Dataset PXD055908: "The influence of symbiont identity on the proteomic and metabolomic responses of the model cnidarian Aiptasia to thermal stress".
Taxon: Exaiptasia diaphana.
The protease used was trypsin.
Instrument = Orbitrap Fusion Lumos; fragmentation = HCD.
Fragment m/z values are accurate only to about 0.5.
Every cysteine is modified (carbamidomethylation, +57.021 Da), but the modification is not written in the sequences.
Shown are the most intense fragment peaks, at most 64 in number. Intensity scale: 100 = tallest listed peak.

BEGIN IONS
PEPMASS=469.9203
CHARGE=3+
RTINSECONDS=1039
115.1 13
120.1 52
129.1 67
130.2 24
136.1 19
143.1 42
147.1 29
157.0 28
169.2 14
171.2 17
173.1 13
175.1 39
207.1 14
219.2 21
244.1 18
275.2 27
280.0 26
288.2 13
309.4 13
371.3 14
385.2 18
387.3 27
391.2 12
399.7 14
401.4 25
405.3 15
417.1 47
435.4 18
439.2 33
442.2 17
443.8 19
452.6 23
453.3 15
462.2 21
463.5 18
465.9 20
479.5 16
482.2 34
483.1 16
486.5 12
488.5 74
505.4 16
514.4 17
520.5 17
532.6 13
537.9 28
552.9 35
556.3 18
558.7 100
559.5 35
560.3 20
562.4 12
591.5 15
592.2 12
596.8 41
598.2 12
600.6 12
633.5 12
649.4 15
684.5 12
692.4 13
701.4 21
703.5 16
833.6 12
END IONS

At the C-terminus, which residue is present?
Lysine, i.e. K.

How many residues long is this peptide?
Length: 13 residues.

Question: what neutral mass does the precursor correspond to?
Taking the proton mass 1.00728 off the m/z and then multiplying by 3 gives 1406.739 Da.

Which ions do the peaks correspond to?
  147.1 y1 +K
  275.2 y2 +K
  505.4 y4 +DD
  633.5 y5 +K
  833.6 y7 +SI
  417.1 y7++
  488.5 y9++ +AA
  537.9 y10++ +V
  288.2 b6++
  129.1 y1-H2O
  452.6 b9++ or y8++
  120.1 immonium F

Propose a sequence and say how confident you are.
1. EGFVAASIKDDKK (99%)

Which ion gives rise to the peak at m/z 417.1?
The ion y7++ accounts for m/z 417.1: the last 7 residues (SIKDDKK), charge 2+.